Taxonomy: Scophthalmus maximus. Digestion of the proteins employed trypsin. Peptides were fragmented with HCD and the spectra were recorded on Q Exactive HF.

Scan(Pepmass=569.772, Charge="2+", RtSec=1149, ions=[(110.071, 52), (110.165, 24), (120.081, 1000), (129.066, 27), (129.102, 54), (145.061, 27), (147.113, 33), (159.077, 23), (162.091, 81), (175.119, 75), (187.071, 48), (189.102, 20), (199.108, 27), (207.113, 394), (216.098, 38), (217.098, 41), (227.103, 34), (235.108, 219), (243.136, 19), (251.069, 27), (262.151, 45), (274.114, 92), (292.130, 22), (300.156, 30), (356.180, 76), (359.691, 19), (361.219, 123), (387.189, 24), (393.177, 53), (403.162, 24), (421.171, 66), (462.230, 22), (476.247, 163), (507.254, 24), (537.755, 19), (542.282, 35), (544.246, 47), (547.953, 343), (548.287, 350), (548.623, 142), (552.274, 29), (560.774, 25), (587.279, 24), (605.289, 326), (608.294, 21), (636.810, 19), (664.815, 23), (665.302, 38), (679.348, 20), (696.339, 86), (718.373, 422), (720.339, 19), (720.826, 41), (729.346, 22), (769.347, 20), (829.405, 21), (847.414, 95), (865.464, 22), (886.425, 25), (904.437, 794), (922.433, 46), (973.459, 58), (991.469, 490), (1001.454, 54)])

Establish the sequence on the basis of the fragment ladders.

At charge 2+, a precursor m/z of 569.772 gives a neutral mass of 1137.529 Da.

y series, read from the C-terminus, beginning at water plus a proton (19.018):
y1 175.119: +156.101 = R
y2 262.151: +87.032 = S
y3 361.219: +99.068 = V
y4 476.247: +115.028 = D
y5 605.289: +129.042 = E
y6 718.373: +113.084 = L/I
y7 847.414: +129.041 = E
y8 904.437: +57.023 = G
y9 991.469: +87.032 = S
Intact peptide (MH+) less the final y ion: 147.07 = F

The b ladder begins at 1.007 (a proton) and is read from the N-terminus:
b2 235.108: +234.101 = a gap that could be A + Y, or F + S, or H + P
b3 292.130: +57.022 = G
b4 421.171: +129.041 = E

The matched peptide reads FSGELEDVSR and has a calculated mass of 1137.530 Da. Note that the steps do not separate L from I.

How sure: 99%
Explained peaks: 120.081 (F immonium); 145.061 (SG internal); 159.077 (GE-CO internal); 175.119 (y1); 187.071 (GE internal); 207.113 (a2); 217.098 (b2-H2O); 235.108 (b2); 243.136 (EL internal); 262.151 (y2); 292.130 (b3); 300.156 (GEL internal); 359.691 (y6^2); 361.219 (y3); 387.189 (SGEL internal); 393.177 (a4); 403.162 (b4-H2O); 421.171 (b4); 476.247 (y4); 587.279 (y5-H2O); 605.289 (y5); 718.373 (y6); 829.405 (y7-H2O); 847.414 (y7); 886.425 (y8-H2O); 904.437 (y8); 973.459 (y9-H2O); 991.469 (y9)